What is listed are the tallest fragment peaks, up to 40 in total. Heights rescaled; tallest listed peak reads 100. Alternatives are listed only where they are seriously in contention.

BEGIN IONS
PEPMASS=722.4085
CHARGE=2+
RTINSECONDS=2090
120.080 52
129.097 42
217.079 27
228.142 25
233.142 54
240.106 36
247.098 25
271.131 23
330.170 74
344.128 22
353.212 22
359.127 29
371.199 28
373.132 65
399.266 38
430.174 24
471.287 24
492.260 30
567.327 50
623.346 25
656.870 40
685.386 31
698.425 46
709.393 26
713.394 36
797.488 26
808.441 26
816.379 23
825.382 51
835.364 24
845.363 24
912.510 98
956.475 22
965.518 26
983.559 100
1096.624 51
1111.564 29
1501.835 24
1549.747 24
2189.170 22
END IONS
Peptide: NIKGATIVDALDTL (99%)
Molecular formula: C63H110N16O22; Precursor error: +3.0 ppm; Intensity explained: 47%; Backbone bonds with an ion: 8 of 13; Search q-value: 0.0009; Protein: Mannosyl-oligosaccharide 1,2-alpha-mannosidase IA (MAN1A1, P33908); Protein's organism: Homo sapiens; Precursor neutral mass: 1442.802 Da; Order not fixed by the main ion series: N1-I2, K3-I7
Peaks accounted for: 233.142 (y2), 228.142 (b2), 698.425 (b7), 797.488 (b8), 912.510 (b9), 983.559 (b10), 492.260 (b10^2), 1096.624 (b11), 656.870 (b13^2), 330.170 (y3-H2O), 567.327 (b6-H2O), 965.518 (b10-H2O), 713.394 (parent-H2O^2), 217.079 (int(DT))

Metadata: Source organism: Homo sapiens. Recorded for this sample: run type: fraction series; strain: IHW09013; material: HLA-homozygous B lymphoblastoid cells; medium: RPMI with 15% fetal bovine serum and sodium pyruvate; extract: HLA-DQ-bound peptides (SPVL3 antibody affinity eluate); fraction: RP-HPLC fraction 26. Protease treatment was omitted before the peptides were measured. Instrument used: TripleTOF 5600.